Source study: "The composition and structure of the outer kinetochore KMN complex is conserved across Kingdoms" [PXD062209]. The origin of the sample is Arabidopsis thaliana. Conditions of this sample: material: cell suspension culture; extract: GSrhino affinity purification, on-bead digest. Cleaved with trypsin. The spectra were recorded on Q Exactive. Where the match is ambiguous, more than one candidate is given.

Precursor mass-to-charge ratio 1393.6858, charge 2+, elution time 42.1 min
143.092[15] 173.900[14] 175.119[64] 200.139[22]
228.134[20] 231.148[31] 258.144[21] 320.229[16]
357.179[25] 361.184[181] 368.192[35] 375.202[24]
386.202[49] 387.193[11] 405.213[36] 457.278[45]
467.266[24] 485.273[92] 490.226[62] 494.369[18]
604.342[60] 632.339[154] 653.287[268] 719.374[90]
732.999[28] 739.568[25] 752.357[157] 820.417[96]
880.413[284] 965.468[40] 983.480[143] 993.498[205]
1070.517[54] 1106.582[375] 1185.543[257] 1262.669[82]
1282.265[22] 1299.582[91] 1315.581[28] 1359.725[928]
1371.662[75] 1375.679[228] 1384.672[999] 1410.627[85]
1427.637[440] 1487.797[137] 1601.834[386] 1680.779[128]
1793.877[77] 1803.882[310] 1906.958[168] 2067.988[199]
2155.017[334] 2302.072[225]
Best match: KEQVFSTYSDNQPGVLIQVYEGER - confident, 99%
PTMs: none; Formula: C123H188N32O42; Intensity explained: 93%; Order not fixed by the main ion series: K1-E2, G14-V15, G22-E23
Peak assignments:
  175.119 y1
  361.184 y3
  490.226 y4
  653.287 y5
  752.357 y6
  880.413 y7
  993.498 y8
  1106.582 y9
  1262.669 y11
  1359.725 y12
  1487.797 y13
  1601.834 y14
  1803.882 y16
  2067.988 y18
  2155.017 y19
  2302.072 y20
  258.144 b2
  386.202 b3
  485.273 b4
  632.339 b5
  719.374 b6
  820.417 b7
  983.480 b8
  1070.517 b9
  1185.543 b10
  1299.582 b11
  1427.637 b12
  1680.779 b15
  1793.877 b16
  1906.958 b17
  368.192 b3-H2O
  467.266 b4-H2O
  965.468 b8-H2O
  1410.627 b12-NH3
  457.278 a4
  604.342 a5
  1384.672 prec-H2O++
  200.139 internal QV-CO
  228.134 internal QV
  357.179 internal EQV
  375.202 internal QVF